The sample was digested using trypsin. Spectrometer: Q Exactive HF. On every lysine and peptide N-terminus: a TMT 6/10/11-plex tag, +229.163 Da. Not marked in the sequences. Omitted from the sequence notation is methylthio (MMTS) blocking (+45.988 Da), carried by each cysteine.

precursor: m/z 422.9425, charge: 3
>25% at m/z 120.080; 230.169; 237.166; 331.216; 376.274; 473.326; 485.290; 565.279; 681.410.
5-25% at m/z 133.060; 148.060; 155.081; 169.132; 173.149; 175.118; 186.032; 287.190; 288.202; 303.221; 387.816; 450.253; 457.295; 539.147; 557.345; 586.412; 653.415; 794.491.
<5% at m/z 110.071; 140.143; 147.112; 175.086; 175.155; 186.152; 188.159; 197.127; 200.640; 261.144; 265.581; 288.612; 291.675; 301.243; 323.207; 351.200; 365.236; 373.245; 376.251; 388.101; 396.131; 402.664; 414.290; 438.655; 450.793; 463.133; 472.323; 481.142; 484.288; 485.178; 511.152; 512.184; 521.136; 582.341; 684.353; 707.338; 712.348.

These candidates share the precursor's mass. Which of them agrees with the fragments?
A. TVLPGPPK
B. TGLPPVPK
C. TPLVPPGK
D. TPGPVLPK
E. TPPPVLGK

Answer: D
The counts of b and y ions that match are 5 for A, 5 for B, 2 for C, 9 for D and 2 for E.

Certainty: 99%
Peak labels: y2 473.326; b3 485.290; tag ion 230.169; y1 376.274; b5 681.410; b1 331.216; y2++ 237.166; a5 653.415; a1 303.221; internal PV-CO 169.132; a3 457.295; b6 794.491; internal PG 155.081; y3 586.412; b4 582.341; internal PV 197.127; internal PGPV 351.200